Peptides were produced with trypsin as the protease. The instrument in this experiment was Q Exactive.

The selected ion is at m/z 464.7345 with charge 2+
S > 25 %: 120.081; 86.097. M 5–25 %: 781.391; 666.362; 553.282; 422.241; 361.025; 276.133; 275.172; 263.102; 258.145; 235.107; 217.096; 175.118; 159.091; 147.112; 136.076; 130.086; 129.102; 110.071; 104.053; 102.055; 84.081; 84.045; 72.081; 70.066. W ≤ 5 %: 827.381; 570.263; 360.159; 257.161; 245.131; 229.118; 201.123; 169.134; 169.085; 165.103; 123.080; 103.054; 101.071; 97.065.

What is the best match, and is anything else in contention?
FDLMFQK (99%)

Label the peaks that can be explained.
84.05: imm(Q-NH3), 84.08: imm(K-NH3), 86.10: imm(L/I), 101.07: imm(Q), 104.05: imm(M), 120.08: imm(F), 129.10: y_1-H2O, 130.09: y_1-NH3, 147.11: y_1, 201.12: internal DL-CO, 229.12: internal DL, 235.11: a_2, 245.13: internal LM, 257.16: y_2-H2O, 258.15: y_2-NH3, 263.10: b_2, 275.17: y_2, 276.13: internal FQ, 360.16: internal DLM, 422.24: y_3, 553.28: y_4, 666.36: y_5, 781.39: y_6